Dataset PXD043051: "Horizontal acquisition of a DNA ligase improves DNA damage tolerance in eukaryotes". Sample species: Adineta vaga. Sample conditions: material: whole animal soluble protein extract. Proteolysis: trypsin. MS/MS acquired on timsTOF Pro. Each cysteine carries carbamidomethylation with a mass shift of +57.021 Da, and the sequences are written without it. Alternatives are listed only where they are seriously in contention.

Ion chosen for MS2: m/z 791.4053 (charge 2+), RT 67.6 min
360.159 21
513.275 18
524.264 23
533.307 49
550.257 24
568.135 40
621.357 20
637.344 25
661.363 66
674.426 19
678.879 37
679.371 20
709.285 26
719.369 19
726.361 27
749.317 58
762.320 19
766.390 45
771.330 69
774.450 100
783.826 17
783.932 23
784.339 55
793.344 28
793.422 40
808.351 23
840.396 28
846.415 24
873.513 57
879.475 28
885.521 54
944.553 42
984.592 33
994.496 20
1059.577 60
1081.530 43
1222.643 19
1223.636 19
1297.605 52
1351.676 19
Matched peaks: 774.450: y7, 661.363: y6, 1059.577: y10, 873.513: y8, 533.307: y5, 944.553: y9, 709.285: b6, 808.351: b7, 360.159: b3, 1351.676: y12, 1223.636: y11 isotope, 1222.643: y11
ID: VMEYDAVIQGLSTR
Certainty: 99%
Modifications: none | Molecular formula: C68H112N18O23S | Calculated monoisotopic mass: 1580.7868 Da | Precursor error: +5.8 ppm | Share of listed intensity explained: 36% | Observed mass: 1580.796 Da | Termini: one end was not made by the enzyme | Order not fixed by the main ion series: V1-M2, G10-R14